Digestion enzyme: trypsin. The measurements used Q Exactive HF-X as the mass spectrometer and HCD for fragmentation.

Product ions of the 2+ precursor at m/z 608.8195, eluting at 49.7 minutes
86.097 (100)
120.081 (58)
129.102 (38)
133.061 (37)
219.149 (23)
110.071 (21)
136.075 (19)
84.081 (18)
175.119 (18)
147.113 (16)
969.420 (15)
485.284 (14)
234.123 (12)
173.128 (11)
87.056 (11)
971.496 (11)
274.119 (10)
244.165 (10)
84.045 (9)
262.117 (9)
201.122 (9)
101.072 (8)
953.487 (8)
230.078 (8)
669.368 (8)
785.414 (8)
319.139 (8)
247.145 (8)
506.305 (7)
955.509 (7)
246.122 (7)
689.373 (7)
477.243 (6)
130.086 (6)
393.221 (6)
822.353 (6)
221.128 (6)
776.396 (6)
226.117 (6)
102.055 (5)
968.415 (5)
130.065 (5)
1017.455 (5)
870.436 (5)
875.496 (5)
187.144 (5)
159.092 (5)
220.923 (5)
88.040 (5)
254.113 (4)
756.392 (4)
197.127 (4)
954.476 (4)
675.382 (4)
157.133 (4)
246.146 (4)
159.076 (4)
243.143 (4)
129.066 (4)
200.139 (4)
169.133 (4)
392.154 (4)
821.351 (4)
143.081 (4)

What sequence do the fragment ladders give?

Taking the precursor at m/z 608.8195 with its charge of 2+, we get a neutral mass of 1215.624 Da.

b ladder from the N-terminus, baseline proton = 1.007:
b2 143.081: +142.074 = a mass that would fit A + A
b4 393.221: +250.140 = a gap that may be H + L/I (this step gives no order)
b5 506.305: +113.084 = L/I
b6 669.368: +163.063 = Y
b7 756.392: +87.024 = S
b8 870.436: +114.044 = N
b9 971.496: +101.060 = T
Remaining mass between the last b ion and MH+ - H2O: 227.13 = a gap that may be A + R, or L/I + N, or Q + V (this step gives no order)

The steps fix [142.074 Da][250.140 Da]LYSNT[227.13 Da], where a mass stands for residues that they leave open. Leu and Ile weigh the same, so both are written L.

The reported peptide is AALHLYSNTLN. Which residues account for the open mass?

Gap 142.074 -> AA (142.074)
Gap 250.140 -> LH (250.143)
Gap 227.13 -> LN (227.127)
The whole peptide comes to 1215.625 Da, against 1215.624 measured.

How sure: 99%
Interpreted peaks:
  86.097 imm L/I
  133.061 y1+
  110.071 imm H
  136.075 imm Y
  87.056 imm N
  971.496 b9+
  953.487 b9-H2O+
  669.368 b6+
  506.305 b5+
  477.243 b9-H2O++
  393.221 b4+
  870.436 b8+
  756.392 b7+
  954.476 b9-NH3+
  246.146 y2+
  143.081 b2+